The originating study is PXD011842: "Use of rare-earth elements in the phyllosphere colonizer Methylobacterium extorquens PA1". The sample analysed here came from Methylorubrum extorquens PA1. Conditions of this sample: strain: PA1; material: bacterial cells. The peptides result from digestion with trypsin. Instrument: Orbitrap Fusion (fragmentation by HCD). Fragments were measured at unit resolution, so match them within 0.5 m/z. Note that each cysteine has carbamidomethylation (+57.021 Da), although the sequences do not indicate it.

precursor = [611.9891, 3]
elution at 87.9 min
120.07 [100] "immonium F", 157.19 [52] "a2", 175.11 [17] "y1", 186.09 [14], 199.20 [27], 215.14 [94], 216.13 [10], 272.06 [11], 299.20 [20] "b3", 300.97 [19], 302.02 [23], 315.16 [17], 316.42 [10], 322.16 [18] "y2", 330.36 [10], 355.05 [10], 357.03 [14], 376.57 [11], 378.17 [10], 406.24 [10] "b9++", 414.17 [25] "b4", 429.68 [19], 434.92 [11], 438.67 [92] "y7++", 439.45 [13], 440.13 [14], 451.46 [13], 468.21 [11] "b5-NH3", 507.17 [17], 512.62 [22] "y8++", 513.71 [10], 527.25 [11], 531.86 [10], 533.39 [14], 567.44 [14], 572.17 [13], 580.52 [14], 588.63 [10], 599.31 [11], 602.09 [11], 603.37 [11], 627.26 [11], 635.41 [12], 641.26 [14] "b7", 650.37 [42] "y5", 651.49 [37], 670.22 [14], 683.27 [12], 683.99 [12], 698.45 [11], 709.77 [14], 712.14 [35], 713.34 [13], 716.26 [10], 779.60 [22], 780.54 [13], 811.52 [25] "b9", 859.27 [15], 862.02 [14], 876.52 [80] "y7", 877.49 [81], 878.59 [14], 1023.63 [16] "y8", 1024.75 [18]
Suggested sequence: AINDAVGAVFPESQIFR
Estimated confidence: almost certain, 99%
Alternative assignments: none close
PTMs: none
Formula: C83H128N22O25
Monoisotopic mass: 1832.9421 Da
Explained intensity: 39%
Cleavages seen: 8 of 16
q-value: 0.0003
Stretches of unproven order: A1-N3, A5-G7, A8-V9, P11-E12, S13-I15